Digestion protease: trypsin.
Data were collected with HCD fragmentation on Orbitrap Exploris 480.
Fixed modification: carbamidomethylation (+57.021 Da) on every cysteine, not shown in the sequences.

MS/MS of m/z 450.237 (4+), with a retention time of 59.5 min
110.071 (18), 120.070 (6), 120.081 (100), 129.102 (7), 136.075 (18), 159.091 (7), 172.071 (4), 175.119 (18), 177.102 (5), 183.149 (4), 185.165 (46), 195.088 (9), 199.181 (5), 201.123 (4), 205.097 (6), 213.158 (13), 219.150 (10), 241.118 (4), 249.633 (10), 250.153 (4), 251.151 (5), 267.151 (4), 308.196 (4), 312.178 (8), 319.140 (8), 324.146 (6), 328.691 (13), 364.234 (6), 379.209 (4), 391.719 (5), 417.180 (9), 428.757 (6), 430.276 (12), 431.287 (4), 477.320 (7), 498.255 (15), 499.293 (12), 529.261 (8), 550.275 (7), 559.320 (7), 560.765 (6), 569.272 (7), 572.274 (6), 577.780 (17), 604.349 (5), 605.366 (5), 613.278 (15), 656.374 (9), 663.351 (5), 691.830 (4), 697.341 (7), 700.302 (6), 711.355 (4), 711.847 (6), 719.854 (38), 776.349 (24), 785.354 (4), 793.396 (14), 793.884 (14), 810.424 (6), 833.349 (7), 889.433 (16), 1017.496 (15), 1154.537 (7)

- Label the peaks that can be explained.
  120.081 = imm F; 185.165 = a2+; 719.854 = y11++; 776.349 = y5+; 110.071 = imm H; 175.119 = y1+; 136.075 = imm Y; 577.780 = y8++; 889.433 = y6+; 498.255 = y3+; 613.278 = y4+; 1017.496 = y7+; 793.396 = y12++; 213.158 = b2+; 249.633 = y3++; 529.261 = y12+++; 319.140 = int(FGN); 312.178 = y2+; 159.091 = imm W; 569.272 = y8-NH3++; 1154.537 = y8+; 205.097 = y4+++; 324.146 = int(WH); 172.071 = int(GN); 379.209 = int(IHQ); 241.118 = y3-NH3++

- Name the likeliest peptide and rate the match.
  {"IVFGNIHQIYDWHR": "high"}
Probable co-eluting peptide: HLLLVDPEGVVR (3+), giving 251.151 = b2+; 364.234 = b3+; 430.276 = y4+; 477.320 = b4+; 559.320 = y5+; 656.374 = y6+